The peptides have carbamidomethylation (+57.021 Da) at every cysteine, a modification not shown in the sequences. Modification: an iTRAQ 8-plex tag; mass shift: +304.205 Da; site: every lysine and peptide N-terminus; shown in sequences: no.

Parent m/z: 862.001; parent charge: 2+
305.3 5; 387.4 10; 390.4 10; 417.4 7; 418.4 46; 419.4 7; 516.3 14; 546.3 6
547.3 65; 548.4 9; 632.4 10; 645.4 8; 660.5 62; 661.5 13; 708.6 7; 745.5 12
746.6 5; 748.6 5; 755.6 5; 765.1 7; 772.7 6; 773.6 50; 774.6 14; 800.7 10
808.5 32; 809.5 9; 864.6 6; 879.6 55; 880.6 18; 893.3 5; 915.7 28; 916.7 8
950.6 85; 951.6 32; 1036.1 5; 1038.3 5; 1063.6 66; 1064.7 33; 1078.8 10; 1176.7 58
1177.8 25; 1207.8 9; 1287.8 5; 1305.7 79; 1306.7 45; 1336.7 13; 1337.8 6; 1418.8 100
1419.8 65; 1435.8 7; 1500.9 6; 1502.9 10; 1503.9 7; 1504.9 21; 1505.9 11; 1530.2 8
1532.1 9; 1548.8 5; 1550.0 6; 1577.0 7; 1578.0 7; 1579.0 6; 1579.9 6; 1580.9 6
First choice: LELLAAYEEVIR
Probability: 99%
Modified residues: only the fixed ones; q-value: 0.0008
Assignments:
  387.4 y3
  390.4 a1
  418.4 b1
  419.4 b1+i
  516.3 y4
  547.3 b2
  548.4 b2+i
  632.4 a3
  645.4 y5
  660.5 b3
  661.5 b3+i
  745.5 a4
  755.6 b4-H2O
  773.6 b4
  774.6 b4+i
  808.5 y6
  809.5 y6+i
  879.6 y7
  880.6 y7+i
  915.7 b6
  916.7 b6+i
  950.6 y8
  951.6 y8+i
  1063.6 y9
  1064.7 y9+i
  1078.8 b7
  1176.7 y10
  1177.8 y10+i
  1207.8 b8
  1287.8 y11-H2O
  1305.7 y11
  1306.7 y11+i
  1336.7 b9
  1337.8 b9+i
  1435.8 b10

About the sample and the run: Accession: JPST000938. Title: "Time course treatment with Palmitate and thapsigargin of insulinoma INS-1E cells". The sample under study is from Rattus rattus. Conditions of this sample: material: INS-1E insulinoma cells; strain: INS-1E. Protein digestion was performed with trypsin. For these measurements the instrument was LTQ Orbitrap Velos and fragmentation was done by CID. MS2 resolution: low (0.5 m/z tolerance).